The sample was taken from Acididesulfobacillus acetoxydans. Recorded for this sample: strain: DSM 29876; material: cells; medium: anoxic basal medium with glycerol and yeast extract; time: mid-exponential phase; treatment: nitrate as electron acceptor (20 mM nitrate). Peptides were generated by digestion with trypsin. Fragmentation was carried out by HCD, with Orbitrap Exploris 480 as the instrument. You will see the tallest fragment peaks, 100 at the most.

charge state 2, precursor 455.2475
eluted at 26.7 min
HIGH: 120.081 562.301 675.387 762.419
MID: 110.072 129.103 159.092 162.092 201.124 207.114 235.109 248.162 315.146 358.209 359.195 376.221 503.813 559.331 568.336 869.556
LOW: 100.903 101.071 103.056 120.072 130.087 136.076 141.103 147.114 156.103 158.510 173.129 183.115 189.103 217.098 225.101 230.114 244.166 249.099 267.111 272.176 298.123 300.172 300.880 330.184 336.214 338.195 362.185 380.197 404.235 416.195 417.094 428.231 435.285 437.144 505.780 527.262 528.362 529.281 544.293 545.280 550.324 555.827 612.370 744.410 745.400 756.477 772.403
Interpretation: FSLWQTK
Chance of being right: 99%
Not ruled out: -
Mods: none
Formula: C44H64N10O11
Calculated monoisotopic mass: 908.4756 Da
Precursor mass error: +5.3 ppm
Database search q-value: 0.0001
Protein's organism: Acididesulfobacillus acetoxydans
Precursor neutral mass: 908.480 Da
Order taken from the database: none
Ions assigned:
  147.114 y1
  248.162 y2
  376.221 y3
  562.301 y4
  675.387 y5
  338.195 y5(2+)
  762.419 y6
  235.109 b2
  129.103 y1-H2O
  130.087 y1-NH3
  358.209 y3-H2O
  359.195 y3-NH3
  544.293 y4-H2O
  545.280 y4-NH3
  744.410 y6-H2O
  217.098 b2-H2O
  330.184 b3-H2O
  207.114 a2
  173.129 SL-CO internal
  183.115 SL-H2O internal
  201.124 SL internal
  230.114 QT internal
  272.176 LW-CO internal
  300.172 LW internal
  315.146 WQ internal
  416.195 WQT internal
  428.231 LWQ internal
  529.281 LWQT internal
  101.071 immonium Q
  120.081 immonium F
  159.092 immonium W